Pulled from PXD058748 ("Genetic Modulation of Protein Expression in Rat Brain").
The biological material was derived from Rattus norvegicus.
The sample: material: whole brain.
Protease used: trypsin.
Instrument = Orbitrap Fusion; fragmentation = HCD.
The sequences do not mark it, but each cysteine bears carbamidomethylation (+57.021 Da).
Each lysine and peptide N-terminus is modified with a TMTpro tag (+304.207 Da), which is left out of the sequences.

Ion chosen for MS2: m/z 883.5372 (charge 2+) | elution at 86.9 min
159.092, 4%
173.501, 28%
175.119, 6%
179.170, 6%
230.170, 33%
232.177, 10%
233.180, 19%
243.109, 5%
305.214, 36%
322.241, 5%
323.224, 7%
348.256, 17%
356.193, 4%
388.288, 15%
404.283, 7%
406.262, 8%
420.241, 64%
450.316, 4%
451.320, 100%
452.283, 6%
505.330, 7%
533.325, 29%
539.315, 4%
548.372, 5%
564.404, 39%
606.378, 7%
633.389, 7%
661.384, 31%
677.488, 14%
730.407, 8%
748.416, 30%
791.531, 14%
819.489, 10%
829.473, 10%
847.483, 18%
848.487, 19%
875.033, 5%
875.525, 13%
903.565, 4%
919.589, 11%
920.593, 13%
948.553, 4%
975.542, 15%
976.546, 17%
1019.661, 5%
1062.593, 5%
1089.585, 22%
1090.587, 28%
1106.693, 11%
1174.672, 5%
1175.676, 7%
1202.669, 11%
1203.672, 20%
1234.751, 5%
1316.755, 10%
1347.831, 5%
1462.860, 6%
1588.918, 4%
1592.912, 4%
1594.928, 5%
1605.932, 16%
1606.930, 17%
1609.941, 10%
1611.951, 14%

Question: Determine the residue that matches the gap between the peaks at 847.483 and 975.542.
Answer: For a gap of 128.059, the match is glutamine (Q), with residue mass 128.059.

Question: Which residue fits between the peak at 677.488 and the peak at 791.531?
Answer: Difference 114.043, in line with asparagine (N) (residue mass 114.043).

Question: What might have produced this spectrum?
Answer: DLQSVQNLLK
Chance of being right: 99%

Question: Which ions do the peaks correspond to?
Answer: int. QN at 243.11, cleaved tag at 305.21, int. QNL at 356.19, b1 at 420.24, y1 at 451.32, a2 at 505.33, b2 at 533.33, y2 at 564.40, a3 at 633.39, b3 at 661.38, y3 at 677.49, b4-H2O at 730.41, b4 at 748.42, y4 at 791.53, a5 at 819.49, b5-H2O at 829.47, b5 at 847.48, b5 isotope at 848.49, y5 at 919.59, y5 isotope at 920.59, b6 at 975.54, b6 isotope at 976.55, b7 at 1089.59, b7 isotope at 1090.59, a8 at 1174.67, a8 isotope at 1175.68, b8 at 1202.67

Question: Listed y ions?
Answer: y1, y2, y3, y4 and y5.